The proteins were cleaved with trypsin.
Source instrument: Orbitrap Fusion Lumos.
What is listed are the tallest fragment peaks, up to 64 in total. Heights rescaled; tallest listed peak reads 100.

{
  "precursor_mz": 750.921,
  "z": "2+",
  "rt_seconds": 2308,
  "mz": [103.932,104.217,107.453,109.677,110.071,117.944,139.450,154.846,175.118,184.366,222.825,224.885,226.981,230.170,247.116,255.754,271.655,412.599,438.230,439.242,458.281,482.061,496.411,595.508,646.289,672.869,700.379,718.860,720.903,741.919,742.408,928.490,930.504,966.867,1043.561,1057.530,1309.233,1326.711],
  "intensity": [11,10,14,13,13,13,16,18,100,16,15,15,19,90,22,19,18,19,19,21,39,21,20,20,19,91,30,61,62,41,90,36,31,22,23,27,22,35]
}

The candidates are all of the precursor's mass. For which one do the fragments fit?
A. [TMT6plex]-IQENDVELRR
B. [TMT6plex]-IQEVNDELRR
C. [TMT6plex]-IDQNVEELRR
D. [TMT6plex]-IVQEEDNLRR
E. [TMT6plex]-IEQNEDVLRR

[TMT6plex]-IDQNVEELRR, labeled C. The number of matched b and y ions is 4 for A, 4 for B, 7 for C, 3 for D and 3 for E.

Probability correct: 98%
Assignments:
mz,ion
175.118,y1
230.170,cleaved tag
458.281,b2
700.379,b4
741.919,precursor-H2O^2
742.408,precursor-NH3^2
928.490,b6
1043.561,y8
1057.530,b7
1326.711,b9